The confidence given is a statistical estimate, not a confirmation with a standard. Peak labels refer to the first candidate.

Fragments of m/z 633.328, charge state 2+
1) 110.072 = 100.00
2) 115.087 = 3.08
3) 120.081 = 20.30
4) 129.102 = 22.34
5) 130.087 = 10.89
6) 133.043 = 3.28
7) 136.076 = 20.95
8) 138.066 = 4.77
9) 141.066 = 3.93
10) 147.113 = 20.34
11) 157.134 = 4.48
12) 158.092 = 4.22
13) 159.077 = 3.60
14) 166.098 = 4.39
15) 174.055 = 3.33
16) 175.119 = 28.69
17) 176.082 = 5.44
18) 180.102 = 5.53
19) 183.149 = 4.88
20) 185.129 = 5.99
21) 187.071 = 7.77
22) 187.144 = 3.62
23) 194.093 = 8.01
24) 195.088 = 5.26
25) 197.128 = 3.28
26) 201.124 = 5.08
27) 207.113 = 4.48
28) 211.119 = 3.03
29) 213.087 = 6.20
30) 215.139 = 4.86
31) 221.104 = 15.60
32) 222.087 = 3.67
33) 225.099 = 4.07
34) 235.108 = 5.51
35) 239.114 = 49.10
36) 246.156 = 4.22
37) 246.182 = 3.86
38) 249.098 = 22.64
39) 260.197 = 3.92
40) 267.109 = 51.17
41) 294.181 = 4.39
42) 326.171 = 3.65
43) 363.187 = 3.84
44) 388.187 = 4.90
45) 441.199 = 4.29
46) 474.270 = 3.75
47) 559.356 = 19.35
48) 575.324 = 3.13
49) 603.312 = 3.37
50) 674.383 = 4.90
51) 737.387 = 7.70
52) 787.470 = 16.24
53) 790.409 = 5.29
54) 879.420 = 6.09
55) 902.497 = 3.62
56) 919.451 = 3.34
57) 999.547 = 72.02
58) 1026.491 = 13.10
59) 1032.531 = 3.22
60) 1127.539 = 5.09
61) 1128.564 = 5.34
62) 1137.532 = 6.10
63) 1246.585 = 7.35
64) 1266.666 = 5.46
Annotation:
175.12  y1 +R
246.16  y2 +A
559.36  y5 +TVL
674.38  y6 +D
787.47  y7 +L
902.50  y8 +D
999.55  y9 +P
267.11  b2 +HE
158.09  y1-NH3
249.10  b2-H2O
239.11  a2
157.13  internal-LA-CO
185.13  internal-LA
201.12  internal-TV
213.09  internal-PD
326.17  internal-PDL
441.20  internal-PDLD
110.07  imm H
Peptide matches:
1) HEPDLDTVLAR (confidence 0.99)
Modified residues: none
Molecular formula: C54H88N16O19
Intensity explained: 57%
Cleavages seen: 7 of 10
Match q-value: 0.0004
Measured neutral mass: 1264.641 Da

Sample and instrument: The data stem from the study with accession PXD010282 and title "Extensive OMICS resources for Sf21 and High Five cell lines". Organisms in this study: Spodoptera frugiperda and Trichoplusia ni. Sample details: strain: Sf21; material: cells; extract: tryptic peptides, high pH reversed-phase prefractionated; method: MaxQuant Andromeda peak list, HCD FTMS. Enzymatic digestion was performed using trypsin. The software merged each recognised isotope cluster into one peak at charge 1.